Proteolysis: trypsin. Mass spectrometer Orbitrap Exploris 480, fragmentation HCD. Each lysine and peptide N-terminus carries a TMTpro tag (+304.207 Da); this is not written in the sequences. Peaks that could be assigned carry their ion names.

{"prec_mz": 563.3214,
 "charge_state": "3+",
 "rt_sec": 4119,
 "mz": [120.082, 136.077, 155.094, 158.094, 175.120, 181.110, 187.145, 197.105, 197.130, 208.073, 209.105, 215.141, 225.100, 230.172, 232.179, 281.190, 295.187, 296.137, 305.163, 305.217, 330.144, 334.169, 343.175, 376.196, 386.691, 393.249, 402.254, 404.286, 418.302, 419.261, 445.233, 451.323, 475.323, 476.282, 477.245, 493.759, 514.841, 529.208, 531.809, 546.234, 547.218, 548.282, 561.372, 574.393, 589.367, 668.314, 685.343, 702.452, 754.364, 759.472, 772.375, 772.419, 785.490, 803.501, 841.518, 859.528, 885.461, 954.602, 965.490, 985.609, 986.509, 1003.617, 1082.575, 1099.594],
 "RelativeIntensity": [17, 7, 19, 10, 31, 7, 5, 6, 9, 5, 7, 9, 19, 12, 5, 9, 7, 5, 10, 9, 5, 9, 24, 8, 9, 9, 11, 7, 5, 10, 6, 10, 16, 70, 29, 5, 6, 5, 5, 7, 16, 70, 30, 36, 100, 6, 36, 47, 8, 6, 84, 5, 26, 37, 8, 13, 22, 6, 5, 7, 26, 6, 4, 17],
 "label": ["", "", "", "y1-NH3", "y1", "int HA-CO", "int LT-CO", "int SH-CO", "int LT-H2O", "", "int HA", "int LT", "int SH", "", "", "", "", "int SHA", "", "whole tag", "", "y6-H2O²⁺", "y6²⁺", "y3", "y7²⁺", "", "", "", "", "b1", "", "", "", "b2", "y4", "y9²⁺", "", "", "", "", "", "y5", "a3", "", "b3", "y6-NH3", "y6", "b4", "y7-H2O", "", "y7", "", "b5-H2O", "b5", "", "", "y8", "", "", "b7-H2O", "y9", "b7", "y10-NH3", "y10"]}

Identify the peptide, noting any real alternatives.
NGILTISHATSNR - 99%

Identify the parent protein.
Arf-GAP with SH3 domain, ANK repeat and PH domain-containing protein 1 (Asap1, Q9QWY8), residues 366 to 378.